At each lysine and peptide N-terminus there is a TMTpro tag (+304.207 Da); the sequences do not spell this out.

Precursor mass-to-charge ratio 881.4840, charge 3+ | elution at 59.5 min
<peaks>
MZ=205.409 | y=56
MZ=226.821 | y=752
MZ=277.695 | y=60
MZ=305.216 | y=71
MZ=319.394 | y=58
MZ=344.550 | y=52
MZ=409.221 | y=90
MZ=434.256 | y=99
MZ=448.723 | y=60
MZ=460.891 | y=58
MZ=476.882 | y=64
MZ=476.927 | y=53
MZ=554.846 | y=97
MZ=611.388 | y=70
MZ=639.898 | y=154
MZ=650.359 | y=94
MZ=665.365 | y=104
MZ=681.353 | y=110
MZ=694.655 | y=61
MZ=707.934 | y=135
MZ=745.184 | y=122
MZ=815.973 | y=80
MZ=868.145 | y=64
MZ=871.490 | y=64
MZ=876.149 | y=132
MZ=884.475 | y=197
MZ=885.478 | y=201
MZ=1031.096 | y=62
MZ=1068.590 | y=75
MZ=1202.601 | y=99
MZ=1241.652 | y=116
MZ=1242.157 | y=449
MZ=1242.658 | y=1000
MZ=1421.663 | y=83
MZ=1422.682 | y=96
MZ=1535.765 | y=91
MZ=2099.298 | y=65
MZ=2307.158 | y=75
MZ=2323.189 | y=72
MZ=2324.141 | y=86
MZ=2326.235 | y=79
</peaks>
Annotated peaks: y3+ +AYR (409.221); y6+ +AAV (650.359); y8+ +PH (884.475); y13+ (1421.663); b1+ +E (434.256); b4++ +LKE (554.846); b5++ +L (611.388); b6++ +G (639.898); b10-NH3++ (871.490); tag ion (305.216); y8+ isotope (885.478)
Match: ELKELGYTSEPHAAVAYR - 90%
Modified residues: only the fixed ones
Calculated mass: 2641.4361 Da
Intensity explained: 22%
Bonds covered: 7 of 17
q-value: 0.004
Precursor neutral mass: 2641.430 Da

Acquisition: Enzyme: trypsin. Instrument: Orbitrap Fusion Lumos.